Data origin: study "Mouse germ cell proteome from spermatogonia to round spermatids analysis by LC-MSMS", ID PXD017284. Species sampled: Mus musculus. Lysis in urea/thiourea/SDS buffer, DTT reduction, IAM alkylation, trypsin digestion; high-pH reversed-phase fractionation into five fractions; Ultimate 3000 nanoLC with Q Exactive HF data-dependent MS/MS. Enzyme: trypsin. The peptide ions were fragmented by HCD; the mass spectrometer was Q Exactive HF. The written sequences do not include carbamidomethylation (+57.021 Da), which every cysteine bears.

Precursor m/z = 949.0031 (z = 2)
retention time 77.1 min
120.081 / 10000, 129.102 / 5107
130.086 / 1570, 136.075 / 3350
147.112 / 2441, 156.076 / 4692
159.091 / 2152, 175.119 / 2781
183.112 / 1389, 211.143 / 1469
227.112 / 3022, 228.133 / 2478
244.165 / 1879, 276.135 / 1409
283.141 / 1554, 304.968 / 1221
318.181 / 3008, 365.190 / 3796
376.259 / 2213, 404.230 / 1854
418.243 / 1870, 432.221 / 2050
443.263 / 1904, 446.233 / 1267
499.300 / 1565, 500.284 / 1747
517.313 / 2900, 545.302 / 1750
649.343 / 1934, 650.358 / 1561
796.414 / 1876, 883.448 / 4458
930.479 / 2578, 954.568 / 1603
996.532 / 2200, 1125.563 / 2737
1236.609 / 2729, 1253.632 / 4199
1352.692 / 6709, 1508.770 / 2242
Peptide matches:
1) LGFAGVVQEISFGTTKDK | confident
Modified residues: none
Molecular formula: C86H137N21O27
Error: -4.0 ppm
Share of listed intensity explained: 55%
From protein: T-complex protein 1 subunit epsilon (Cct5, P80316)
Taxon: Mus musculus
Order not fixed by the main ion series: L1-F3, G13-D17
Interpreted peaks: 120.081 = imm F | 1352.692 = y12 | 129.102 = y1-H2O | 883.448 = y8 | 1253.632 = y11 | 318.181 = b3 | 1125.563 = y10 | 1236.609 = y11-NH3 | 228.133 = VQ internal | 147.112 = y1 | 1508.770 = y14 | 996.532 = y9 | 649.343 = y6 | 796.414 = y7 | 418.243 = a5 | 545.302 = b6 | 130.086 = y1-NH3 | 446.233 = b5